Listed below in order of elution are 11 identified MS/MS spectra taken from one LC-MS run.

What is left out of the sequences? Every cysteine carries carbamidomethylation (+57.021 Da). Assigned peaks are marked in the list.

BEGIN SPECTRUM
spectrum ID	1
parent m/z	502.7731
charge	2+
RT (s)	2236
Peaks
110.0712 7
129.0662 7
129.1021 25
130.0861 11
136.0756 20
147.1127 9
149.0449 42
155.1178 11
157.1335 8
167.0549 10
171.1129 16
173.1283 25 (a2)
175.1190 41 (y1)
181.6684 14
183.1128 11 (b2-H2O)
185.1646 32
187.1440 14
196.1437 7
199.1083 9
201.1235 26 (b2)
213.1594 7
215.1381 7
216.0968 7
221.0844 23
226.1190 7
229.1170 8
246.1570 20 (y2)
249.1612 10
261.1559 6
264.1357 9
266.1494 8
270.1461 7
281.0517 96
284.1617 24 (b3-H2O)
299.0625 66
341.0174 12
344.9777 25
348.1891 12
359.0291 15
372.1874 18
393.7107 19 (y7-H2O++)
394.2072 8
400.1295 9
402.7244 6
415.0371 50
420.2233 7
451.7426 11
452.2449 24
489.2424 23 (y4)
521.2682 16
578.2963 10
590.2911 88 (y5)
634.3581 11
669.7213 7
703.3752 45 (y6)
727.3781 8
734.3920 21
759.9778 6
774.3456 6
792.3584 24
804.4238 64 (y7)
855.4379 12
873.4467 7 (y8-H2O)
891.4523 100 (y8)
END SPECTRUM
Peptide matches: {"ISTLTNEAR": 0.99}

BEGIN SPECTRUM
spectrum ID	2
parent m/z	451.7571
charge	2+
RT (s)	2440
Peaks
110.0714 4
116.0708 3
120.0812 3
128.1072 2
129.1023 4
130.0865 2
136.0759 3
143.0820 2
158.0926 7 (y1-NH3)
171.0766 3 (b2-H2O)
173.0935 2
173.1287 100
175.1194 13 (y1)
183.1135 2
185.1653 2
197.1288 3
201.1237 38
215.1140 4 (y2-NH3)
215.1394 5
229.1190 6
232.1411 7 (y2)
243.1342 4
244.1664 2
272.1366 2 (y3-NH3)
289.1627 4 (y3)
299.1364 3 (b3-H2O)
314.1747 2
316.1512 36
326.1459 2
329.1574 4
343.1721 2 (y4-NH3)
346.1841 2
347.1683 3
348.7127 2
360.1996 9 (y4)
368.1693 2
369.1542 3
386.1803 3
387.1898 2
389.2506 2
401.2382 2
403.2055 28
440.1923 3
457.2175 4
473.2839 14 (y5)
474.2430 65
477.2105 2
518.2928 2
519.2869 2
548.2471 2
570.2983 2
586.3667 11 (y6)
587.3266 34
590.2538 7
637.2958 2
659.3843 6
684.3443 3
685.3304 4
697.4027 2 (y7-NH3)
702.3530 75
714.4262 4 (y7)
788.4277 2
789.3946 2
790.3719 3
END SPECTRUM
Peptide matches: {"STQLLAGGR": 0.90}
Probably mixed in: SLDIAGNGR (2+), giving 201.1237 -> b2 | 316.1512 -> b3 | 346.1841 -> y3 | 403.2055 -> y4 | 474.2430 -> y5 | 587.3266 -> y6 | 702.3530 -> y7

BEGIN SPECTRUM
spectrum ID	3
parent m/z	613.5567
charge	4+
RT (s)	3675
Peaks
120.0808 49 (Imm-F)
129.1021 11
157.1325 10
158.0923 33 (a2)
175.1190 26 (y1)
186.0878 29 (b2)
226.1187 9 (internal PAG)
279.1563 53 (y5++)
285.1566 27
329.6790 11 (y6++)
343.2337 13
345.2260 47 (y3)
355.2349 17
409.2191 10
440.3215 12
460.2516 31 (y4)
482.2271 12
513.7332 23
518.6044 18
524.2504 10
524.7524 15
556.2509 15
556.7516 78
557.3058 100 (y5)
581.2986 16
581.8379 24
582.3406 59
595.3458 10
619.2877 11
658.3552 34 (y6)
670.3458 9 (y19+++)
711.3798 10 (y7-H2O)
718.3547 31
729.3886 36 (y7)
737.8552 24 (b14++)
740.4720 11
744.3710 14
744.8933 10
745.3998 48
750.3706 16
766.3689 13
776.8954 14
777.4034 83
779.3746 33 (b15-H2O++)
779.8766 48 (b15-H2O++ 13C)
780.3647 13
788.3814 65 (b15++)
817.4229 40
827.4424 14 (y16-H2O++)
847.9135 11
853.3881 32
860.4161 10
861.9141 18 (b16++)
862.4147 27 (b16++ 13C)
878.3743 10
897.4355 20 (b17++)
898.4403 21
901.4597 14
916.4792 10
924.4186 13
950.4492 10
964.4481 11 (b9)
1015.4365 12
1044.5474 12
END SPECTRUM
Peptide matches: {"NAQEAHEAIRPAGETFATPDAVR": 0.99}

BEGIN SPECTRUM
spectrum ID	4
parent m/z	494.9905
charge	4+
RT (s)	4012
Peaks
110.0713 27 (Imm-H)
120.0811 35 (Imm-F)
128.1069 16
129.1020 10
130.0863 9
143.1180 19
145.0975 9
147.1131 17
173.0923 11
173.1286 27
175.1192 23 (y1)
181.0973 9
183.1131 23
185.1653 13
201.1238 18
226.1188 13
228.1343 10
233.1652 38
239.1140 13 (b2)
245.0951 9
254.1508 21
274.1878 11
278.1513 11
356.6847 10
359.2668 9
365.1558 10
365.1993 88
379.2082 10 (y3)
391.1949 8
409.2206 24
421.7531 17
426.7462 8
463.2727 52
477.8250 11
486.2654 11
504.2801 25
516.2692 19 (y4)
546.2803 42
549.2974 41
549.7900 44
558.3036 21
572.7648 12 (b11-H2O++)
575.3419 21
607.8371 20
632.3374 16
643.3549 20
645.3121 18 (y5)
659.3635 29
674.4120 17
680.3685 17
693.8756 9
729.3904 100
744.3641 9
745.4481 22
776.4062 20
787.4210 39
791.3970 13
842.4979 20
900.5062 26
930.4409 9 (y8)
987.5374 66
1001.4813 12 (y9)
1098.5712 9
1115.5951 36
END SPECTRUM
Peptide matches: {"HTPEGHAFVADAVEHGFR": 0.90}
Probably mixed in: M(ox)PAVTDLVK (2+), giving 147.1131 -> y1 | 245.0951 -> b2 | 359.2668 -> y3 | 575.3419 -> y5 | 674.4120 -> y6 | 744.3641 -> b7 | 745.4481 -> y7 | 842.4979 -> y8

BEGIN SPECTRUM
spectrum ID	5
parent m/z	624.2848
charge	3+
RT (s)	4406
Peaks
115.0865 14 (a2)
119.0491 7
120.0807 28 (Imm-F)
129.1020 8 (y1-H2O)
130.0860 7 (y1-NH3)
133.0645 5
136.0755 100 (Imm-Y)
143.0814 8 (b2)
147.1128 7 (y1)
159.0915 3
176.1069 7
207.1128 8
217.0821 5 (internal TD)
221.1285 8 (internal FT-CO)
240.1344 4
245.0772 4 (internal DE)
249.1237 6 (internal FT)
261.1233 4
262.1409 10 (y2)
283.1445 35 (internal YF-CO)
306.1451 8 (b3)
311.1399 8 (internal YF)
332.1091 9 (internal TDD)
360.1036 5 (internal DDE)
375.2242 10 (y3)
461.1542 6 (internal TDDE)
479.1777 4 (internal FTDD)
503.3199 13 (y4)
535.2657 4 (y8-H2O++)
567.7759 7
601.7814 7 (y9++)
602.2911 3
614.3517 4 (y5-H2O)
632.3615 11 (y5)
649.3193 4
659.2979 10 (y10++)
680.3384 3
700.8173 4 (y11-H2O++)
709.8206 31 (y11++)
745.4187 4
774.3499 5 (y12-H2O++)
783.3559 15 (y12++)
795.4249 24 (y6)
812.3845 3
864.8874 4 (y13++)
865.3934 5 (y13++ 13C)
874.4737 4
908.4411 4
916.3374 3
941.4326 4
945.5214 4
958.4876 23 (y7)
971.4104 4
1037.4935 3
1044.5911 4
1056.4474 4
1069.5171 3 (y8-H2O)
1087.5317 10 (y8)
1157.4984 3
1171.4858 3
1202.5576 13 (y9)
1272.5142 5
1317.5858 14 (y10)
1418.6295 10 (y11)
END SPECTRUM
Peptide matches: {"AAYFTDDEYYEKLDK": 0.99}

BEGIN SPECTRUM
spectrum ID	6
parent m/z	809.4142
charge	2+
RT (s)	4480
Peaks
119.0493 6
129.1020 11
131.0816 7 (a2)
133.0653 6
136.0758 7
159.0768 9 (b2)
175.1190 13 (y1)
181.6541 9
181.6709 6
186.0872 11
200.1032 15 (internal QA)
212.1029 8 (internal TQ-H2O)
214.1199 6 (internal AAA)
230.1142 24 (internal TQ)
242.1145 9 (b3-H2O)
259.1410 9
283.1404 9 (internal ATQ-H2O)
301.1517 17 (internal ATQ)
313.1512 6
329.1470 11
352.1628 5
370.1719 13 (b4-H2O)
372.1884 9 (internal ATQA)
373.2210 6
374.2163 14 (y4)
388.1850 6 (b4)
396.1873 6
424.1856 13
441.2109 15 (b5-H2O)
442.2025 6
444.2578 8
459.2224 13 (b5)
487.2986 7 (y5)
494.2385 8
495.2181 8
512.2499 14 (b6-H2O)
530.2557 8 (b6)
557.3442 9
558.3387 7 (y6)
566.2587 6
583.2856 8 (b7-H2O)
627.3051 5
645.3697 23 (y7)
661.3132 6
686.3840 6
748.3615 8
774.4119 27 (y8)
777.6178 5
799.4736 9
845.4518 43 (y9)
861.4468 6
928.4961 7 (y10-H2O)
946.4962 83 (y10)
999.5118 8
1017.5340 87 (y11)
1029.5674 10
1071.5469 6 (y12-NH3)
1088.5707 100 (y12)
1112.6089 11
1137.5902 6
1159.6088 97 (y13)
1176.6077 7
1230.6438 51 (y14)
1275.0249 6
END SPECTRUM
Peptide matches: {"SATQAAAATAESALGAAR": 0.99}

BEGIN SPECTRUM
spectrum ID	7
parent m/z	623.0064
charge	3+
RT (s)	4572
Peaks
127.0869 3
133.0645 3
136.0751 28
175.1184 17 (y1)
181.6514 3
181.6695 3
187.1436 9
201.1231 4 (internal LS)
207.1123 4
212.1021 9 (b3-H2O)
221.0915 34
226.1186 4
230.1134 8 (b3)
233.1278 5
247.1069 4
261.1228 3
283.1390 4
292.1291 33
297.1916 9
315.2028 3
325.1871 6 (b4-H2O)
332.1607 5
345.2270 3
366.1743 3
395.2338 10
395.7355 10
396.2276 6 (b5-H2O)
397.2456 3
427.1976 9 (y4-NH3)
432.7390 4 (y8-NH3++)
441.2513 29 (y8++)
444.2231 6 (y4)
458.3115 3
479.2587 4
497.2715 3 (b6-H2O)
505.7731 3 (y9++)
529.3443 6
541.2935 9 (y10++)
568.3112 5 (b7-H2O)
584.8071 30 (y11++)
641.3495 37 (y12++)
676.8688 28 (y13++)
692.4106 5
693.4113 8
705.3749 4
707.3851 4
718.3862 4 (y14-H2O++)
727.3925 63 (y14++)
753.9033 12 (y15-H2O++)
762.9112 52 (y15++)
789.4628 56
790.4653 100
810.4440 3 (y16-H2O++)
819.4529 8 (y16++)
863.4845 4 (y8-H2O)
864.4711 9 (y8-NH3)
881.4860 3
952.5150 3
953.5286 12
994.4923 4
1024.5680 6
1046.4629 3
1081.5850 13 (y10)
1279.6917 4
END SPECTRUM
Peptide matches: {"AGTLATALSAEPAIRPGDR": 0.99}

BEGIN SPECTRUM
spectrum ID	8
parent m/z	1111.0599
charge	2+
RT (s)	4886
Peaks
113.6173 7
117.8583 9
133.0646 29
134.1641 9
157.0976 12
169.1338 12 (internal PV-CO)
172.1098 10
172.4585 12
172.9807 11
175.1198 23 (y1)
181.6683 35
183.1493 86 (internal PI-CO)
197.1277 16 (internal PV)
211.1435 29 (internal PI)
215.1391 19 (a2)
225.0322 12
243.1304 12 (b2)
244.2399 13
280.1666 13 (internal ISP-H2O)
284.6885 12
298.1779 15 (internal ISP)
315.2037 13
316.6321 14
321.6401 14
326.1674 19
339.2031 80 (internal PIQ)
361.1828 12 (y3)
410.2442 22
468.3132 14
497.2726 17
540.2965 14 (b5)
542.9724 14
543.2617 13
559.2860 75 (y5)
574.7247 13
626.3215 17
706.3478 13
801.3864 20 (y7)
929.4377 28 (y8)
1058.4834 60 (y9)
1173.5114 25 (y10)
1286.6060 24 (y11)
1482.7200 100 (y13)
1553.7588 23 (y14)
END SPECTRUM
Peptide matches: {"EISPIQAPVLDEQNQPTGER": 0.99}

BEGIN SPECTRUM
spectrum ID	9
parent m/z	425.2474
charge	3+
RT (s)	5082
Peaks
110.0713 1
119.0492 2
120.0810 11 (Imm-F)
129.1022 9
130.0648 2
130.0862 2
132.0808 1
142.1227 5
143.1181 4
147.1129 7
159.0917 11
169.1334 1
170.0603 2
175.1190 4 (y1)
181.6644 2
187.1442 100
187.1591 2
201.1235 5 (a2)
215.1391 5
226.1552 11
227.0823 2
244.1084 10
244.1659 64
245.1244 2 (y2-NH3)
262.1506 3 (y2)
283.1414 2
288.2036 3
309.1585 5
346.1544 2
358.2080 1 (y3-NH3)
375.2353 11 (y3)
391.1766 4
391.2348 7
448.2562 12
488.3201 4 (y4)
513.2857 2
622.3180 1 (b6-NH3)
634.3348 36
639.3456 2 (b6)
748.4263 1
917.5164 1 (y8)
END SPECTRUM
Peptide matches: {"DIKPANFLLSR": 0.90}

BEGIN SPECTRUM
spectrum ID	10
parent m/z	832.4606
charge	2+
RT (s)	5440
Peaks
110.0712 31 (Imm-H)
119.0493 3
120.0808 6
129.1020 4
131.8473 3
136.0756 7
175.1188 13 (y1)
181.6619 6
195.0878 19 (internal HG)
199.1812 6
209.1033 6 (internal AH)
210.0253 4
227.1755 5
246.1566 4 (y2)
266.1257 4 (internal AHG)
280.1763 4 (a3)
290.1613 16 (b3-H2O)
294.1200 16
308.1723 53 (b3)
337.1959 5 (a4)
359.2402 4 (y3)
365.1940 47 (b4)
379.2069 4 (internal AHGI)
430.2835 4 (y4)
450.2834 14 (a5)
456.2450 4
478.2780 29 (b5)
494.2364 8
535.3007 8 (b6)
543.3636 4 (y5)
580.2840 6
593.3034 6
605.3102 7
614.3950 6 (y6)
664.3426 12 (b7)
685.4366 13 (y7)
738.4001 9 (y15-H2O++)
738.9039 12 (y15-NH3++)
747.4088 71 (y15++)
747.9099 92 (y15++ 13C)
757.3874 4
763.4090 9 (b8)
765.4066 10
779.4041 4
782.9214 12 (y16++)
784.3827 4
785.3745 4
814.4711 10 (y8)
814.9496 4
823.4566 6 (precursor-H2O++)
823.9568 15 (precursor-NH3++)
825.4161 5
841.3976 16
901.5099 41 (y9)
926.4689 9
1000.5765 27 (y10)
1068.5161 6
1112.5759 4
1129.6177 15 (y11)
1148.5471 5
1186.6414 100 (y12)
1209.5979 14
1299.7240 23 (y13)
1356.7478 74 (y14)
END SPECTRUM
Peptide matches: {"VAHGIGEVSEAALALAR": 0.99}

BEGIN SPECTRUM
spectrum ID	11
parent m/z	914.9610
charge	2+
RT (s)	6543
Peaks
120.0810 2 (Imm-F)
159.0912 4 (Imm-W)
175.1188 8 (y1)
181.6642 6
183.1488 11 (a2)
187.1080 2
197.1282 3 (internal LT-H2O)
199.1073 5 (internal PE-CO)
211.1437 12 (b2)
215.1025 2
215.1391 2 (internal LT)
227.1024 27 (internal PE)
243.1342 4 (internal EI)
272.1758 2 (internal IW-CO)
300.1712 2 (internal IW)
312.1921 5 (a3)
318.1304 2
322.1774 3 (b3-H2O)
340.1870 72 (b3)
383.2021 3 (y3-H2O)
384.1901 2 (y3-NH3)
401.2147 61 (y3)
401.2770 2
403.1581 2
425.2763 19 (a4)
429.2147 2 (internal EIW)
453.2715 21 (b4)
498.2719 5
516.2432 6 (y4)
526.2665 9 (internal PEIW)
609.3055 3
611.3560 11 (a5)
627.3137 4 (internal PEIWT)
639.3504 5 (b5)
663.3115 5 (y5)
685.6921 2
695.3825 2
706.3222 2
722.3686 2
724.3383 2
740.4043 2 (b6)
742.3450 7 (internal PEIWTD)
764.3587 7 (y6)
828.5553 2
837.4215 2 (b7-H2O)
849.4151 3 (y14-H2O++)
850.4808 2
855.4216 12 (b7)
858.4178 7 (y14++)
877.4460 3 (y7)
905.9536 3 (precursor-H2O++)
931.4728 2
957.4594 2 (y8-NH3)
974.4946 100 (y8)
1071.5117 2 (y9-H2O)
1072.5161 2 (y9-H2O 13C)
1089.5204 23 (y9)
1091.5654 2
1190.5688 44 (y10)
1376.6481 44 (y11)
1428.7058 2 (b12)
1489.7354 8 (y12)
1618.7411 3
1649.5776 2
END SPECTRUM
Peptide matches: {"LPEIWTDPLTFDPER": 0.99}

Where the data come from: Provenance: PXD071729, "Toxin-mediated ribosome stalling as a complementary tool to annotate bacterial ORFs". The sample analysed here came from Mycobacterium tuberculosis H37Rv. Digested with trypsin. Note that the instrument was Orbitrap Eclipse.